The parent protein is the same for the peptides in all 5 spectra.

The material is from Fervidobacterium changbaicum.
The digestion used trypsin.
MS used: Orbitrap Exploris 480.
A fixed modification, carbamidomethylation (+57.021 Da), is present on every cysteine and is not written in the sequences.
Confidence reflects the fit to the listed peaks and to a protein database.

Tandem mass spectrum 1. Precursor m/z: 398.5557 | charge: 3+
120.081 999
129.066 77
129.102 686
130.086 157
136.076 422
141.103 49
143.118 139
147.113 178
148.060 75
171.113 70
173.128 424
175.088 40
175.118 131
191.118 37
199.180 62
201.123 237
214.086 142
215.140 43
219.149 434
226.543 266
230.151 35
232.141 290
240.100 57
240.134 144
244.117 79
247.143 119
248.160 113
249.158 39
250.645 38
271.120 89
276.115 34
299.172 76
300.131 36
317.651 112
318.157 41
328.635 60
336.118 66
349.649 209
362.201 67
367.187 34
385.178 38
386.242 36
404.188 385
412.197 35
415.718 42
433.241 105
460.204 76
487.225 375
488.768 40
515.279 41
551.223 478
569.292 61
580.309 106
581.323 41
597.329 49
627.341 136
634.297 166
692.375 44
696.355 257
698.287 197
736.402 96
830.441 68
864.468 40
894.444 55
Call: SLEKGVFANTK
Match confidence: 0.99
Annotated peaks: immonium F at 120.081, y1-H2O+ at 129.102, y1-NH3+ at 130.086, y1+ at 147.113, a2+ at 173.128, b2+ at 201.123, y2-H2O+ at 230.151, y2+ at 248.160, y3+ at 362.201, y4+ at 433.241, b5+ at 515.279, y5+ at 580.309, b6-NH3+ at 597.329, y7+ at 736.402

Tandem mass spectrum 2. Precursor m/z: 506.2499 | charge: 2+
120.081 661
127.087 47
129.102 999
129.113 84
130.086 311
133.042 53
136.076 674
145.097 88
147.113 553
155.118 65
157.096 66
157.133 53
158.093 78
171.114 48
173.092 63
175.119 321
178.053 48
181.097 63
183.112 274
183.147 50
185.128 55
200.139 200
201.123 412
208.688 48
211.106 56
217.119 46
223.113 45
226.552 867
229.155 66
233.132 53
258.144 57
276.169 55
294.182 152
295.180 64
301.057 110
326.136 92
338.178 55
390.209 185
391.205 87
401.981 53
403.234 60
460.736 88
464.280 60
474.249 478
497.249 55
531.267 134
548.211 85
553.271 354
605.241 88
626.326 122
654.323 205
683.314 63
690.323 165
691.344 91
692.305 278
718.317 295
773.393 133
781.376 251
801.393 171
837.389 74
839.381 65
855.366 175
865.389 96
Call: M(ox)REDGLFK
Match confidence: 0.95
Annotated peaks: immonium F at 120.081, y1-H2O+ at 129.102, immonium R at 129.113, y1-NH3+ at 130.086, y1+ at 147.113, y2-H2O+ at 276.169, y2+ at 294.182, y4+ at 464.280, prec-CH4SO++ at 474.249, prec-H2O++ at 497.249, b4+ at 548.211, b5+ at 605.241, b6-CH4SO+ at 654.323, a6+ at 690.323, b6+ at 718.317, b7-CH4SO+ at 801.393, a7+ at 837.389, b7+ at 865.389

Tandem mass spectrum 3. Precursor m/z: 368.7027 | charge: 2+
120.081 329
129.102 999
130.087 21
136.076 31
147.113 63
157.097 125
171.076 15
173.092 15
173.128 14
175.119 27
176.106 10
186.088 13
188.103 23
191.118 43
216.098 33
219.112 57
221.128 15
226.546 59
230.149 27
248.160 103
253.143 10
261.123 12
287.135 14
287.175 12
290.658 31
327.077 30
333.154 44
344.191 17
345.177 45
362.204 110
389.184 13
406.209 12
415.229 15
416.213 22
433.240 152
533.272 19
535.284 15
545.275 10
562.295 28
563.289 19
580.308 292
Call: GVFANTK
Match confidence: 0.99
Annotated peaks: immonium F at 120.081, a2+ at 129.102, y1-NH3+ at 130.087, y1+ at 147.113, b2+ at 157.097, internal-AN at 186.088, internal-NT-CO at 188.103, internal-FA-CO at 191.118, internal-NT at 216.098, internal-FA at 219.112, y2-H2O+ at 230.149, y2+ at 248.160, internal-ANT at 287.135, y5++ at 290.658, internal-FAN at 333.154, y3-H2O+ at 344.191, y3-NH3+ at 345.177, y3+ at 362.204, y4-H2O+ at 415.229, y4-NH3+ at 416.213, y4+ at 433.240, y5-H2O+ at 562.295, y5+ at 580.308

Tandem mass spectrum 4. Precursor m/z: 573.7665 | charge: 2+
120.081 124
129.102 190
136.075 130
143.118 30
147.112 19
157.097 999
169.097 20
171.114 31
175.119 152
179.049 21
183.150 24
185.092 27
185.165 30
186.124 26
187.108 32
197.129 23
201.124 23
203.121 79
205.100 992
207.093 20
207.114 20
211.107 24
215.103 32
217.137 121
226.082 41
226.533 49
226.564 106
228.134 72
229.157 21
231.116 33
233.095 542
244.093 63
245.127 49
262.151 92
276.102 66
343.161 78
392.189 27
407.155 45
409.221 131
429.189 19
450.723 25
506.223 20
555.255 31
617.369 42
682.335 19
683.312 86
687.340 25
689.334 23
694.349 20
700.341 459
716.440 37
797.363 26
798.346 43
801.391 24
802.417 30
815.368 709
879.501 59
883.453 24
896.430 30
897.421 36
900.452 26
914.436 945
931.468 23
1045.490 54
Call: TMVDQYFSR
Match confidence: 0.99
Annotated peaks: immonium F at 120.081, immonium Y at 136.075, y1+ at 175.119, internal-VD-CO at 187.108, internal-MV-CO at 203.121, a2+ at 205.100, internal-VD at 215.103, internal-MV at 231.116, b2+ at 233.095, internal-DQ at 244.093, y2-NH3+ at 245.127, y2+ at 262.151, internal-VDQ at 343.161, y3-NH3+ at 392.189, internal-DQY at 407.155, y3+ at 409.221, internal-VDQY at 506.223, y4-NH3+ at 555.255, y5-H2O+ at 682.335, y5-NH3+ at 683.312, y5+ at 700.341, y6-H2O+ at 797.363, y6-NH3+ at 798.346, y6+ at 815.368, y7-H2O+ at 896.430, y7+ at 914.436

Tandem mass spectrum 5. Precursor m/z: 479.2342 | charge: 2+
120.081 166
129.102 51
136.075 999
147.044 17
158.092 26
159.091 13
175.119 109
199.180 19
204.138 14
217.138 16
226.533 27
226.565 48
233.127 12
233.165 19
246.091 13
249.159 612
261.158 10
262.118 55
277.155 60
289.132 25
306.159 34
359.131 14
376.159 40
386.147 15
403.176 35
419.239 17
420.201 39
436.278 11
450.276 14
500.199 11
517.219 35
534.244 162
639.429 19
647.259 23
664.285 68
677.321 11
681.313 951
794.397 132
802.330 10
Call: YIFNNMR
Match confidence: 0.99
Annotated peaks: immonium F at 120.081, immonium Y at 136.075, y1-NH3+ at 158.092, y1+ at 175.119, internal-IF-CO at 233.165, internal-NM at 246.091, a2+ at 249.159, internal-IF at 261.158, internal-FN at 262.118, b2+ at 277.155, y2-NH3+ at 289.132, y2+ at 306.159, internal-FNN at 376.159, y3-NH3+ at 403.176, y3+ at 420.201, y4-NH3+ at 517.219, y4+ at 534.244, y5-NH3+ at 664.285, y5+ at 681.313, y6+ at 794.397

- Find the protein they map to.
  D-lysine 5,6-aminomutase subunit alpha (CBS1_00010, A0ABX5QUD7).

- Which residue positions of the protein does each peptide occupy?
  TMVDQYFSR (278-286), YIFNNMR (433-439), MREDGLFK (471-478), SLEKGVFANTK (479-489), GVFANTK (483-489).

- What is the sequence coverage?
  Sequence coverage is 7% (35 of 522 residues).